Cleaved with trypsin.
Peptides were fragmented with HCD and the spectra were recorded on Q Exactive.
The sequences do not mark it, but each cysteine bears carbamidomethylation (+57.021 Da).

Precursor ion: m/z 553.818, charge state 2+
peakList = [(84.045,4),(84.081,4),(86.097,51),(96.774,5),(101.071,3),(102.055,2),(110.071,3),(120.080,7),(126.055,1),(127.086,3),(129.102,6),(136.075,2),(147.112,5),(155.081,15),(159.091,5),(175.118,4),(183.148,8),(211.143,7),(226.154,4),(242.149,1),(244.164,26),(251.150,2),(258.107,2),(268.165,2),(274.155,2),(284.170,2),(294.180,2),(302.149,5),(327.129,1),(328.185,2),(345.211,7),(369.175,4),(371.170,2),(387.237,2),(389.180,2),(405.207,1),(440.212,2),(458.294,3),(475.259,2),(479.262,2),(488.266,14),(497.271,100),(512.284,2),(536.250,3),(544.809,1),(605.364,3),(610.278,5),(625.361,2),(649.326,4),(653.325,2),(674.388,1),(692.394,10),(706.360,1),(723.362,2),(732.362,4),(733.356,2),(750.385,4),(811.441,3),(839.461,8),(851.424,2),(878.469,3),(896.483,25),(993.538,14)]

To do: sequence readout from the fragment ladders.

The precursor m/z of 553.818 at charge 2+ translates to a neutral mass of 1105.621 Da.

y ladder as read from the C-terminus, with water plus a proton (19.018) as the base:
y1 147.112: +128.094 = K
y2 244.164: +97.052 = P
y3 345.211: +101.047 = T
y4 458.294: +113.083 = L/I
y5 605.364: +147.070 = F
y6 692.394: +87.030 = S
y7 839.461: +147.067 = F
y8 896.483: +57.022 = G
y9 993.538: +97.055 = P
Interval from the last y ion to the full peptide (MH+): 113.09 = L/I

For the b series, read from the N-terminus and start from a proton (1.007):
b2 211.143: +210.136 = a gap that could be L/I + P
b3 268.165: +57.022 = G
b? 649.326: +381.161 = a gap, not read here

We match the spectrum to IPGFSFLTPK, calculated mass 1105.617 Da. The mass differences alone cannot distinguish L from I.

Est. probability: 90%
Fragment ions:
| m/z | ion |
|---|---|
| 84.081 | immonium K-NH3 |
| 86.097 | immonium L/I |
| 120.080 | immonium F |
| 127.086 | int(PG-CO) |
| 129.102 | y1-H2O |
| 147.112 | y1 |
| 155.081 | int(PG) |
| 183.148 | a2 |
| 211.143 | b2 |
| 226.154 | y2-H2O |
| 244.164 | y2 |
| 268.165 | b3 |
| 294.180 | y5-H2O^2+ |
| 302.149 | int(PGF) |
| 328.185 | y3-NH3 |
| 345.211 | y3 |
| 389.180 | int(PGFS) |
| 458.294 | y4 |
| 488.266 | y9-H2O^2+ |
| 497.271 | y9^2+ |
| 536.250 | int(PGFSF) |
| 544.809 | p-H2O^2+ |
| 605.364 | y5 |
| 649.326 | b6 |
| 674.388 | y6-H2O |
| 692.394 | y6 |
| 839.461 | y7 |
| 878.469 | y8-H2O |
| 896.483 | y8 |
| 993.538 | y9 |
Looks chimeric with: HLTEELQWLLDHK (3+, m/z 554.63): b2 251.150, y2 284.170, y4 512.284, b5 610.278, y5 625.361, b6 723.362, y6 811.441, b7 851.424